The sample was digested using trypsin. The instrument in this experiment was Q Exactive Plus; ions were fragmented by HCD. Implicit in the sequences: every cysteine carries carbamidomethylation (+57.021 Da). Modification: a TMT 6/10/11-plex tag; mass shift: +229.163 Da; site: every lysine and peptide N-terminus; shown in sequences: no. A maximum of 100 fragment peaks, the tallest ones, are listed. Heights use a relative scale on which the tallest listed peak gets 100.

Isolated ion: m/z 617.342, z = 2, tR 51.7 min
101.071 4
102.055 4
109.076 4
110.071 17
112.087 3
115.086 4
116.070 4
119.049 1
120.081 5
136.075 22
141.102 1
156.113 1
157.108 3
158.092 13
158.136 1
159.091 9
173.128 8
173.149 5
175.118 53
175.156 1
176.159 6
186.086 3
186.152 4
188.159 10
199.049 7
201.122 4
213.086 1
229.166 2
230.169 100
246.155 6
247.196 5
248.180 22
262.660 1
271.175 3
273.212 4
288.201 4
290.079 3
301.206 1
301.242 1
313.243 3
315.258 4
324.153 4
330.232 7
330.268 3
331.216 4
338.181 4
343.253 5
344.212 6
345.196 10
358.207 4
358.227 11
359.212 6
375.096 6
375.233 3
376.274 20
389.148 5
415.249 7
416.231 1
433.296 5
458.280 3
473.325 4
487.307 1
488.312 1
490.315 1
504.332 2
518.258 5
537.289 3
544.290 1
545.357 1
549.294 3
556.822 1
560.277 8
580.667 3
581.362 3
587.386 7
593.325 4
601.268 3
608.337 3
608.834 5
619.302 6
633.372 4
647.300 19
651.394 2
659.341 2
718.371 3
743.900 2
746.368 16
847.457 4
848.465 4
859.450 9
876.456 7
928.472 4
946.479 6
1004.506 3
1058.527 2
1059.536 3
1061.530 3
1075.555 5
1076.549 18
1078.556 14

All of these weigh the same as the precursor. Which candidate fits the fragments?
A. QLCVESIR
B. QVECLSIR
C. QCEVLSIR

Candidate C. b and y ions matched in the spectrum: 7 for A, 9 for B and 12 for C.

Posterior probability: 99%
Peaks accounted for: tag ion at 230.169 | y1 at 175.118 | b3 at 647.300 | b4 at 746.368 | y1-NH3 at 158.092 | b1 at 358.227 | b5 at 859.450 | y7 at 876.456 | a1 at 330.232 | y5 at 587.386 | b6 at 946.479 | a3 at 619.302 | int CEV at 389.148 | precursor-NH3^2+ at 608.834 | b2 at 518.258 | b6-H2O at 928.472 | y2 at 288.201 | y3-NH3 at 358.207 | imm(E) at 102.055 | imm(Q) at 101.071 | y2-NH3 at 271.175 | imm(R-NH3) at 112.087 | y3 at 375.233 | a4 at 718.371 | y1-H2O at 157.108 | precursor-H2O^2+ at 608.337 | y4 at 488.312